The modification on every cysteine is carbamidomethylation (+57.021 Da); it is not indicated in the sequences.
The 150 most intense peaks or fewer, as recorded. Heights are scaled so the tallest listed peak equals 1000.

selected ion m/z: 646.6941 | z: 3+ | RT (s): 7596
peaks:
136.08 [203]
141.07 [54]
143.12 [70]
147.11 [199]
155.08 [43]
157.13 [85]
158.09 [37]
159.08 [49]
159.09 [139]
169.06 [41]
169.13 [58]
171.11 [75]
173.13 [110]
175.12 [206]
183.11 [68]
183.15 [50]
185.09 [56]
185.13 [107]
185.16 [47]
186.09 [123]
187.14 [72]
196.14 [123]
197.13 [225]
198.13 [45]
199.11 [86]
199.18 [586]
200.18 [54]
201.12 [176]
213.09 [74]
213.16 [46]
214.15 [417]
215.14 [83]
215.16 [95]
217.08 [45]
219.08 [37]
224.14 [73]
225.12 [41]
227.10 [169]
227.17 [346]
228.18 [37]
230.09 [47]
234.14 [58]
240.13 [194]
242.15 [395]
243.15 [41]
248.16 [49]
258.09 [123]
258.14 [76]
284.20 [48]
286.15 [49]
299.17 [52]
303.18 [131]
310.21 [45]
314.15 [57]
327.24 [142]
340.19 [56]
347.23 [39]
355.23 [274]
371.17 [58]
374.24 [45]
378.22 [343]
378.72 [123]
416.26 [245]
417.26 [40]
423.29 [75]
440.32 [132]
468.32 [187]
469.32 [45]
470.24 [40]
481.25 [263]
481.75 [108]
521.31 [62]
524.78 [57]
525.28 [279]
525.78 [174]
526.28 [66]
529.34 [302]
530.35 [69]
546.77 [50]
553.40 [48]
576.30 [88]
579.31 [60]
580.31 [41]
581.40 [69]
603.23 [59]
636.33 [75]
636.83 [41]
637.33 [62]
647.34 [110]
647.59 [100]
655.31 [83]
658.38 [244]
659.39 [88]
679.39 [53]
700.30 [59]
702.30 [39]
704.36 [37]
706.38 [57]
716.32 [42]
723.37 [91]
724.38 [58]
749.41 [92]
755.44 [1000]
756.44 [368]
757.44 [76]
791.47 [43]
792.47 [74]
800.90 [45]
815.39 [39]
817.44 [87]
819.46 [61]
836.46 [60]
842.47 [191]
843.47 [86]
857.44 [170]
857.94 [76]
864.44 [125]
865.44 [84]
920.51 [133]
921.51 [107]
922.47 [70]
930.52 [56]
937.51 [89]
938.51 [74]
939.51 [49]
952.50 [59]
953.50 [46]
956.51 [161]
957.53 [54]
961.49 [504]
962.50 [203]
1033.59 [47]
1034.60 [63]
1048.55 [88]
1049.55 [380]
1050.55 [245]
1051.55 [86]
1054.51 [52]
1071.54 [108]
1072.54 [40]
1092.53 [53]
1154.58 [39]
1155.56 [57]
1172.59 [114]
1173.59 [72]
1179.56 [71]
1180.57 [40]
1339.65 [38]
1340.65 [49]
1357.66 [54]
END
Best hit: LLAGLLGQTDNSPEIIQR
Conf.: 50%
Alternatives: LLAGLLGQTDNSPELIQR, 50%
I/L variants: identical fragment masses.
Assignments (first sequence): y1-NH3 (158.09), y1 (175.12), a2 (199.18), a2 13C (200.18), b2 (227.17), b2 13C (228.18), internal LAG (242.15), internal LAG 13C (243.15), internal GLL (284.20), y2-NH3 (286.15), internal LGQ (299.17), y2 (303.18), a4 (327.24), internal PEI (340.19), b4 (355.23), y6++ (378.22), y6++ 13C (378.72), y3 (416.26), y3 13C (417.26), a5 (440.32), b5 (468.32), b5 13C (469.32), y4 (529.34), y4 13C (530.35), a6 (553.40), b6 (581.40), y5 (658.38), y5 13C (659.39), y6 (755.44), y6 13C (756.44), y6 13C2 (757.44), y7 (842.47), y7 13C (843.47), y8 (956.51), y9-NH3 (1054.51), y9 (1071.54), y9 13C (1072.54), y10-H2O (1154.58), y10-NH3 (1155.56), y10 (1172.59), y10 13C (1173.59), y12-H2O (1339.65), y12-NH3 (1340.65), y12 (1357.66)

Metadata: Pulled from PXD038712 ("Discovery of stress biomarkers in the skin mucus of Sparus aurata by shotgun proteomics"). The sample derives from Sparus aurata. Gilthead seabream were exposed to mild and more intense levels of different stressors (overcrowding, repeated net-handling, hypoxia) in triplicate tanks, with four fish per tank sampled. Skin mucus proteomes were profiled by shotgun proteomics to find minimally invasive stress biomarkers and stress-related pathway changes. Experimental condition: material: skin mucus; treatment: hypoxia. The proteins had been digested by trypsin. The instrument was Q Exactive.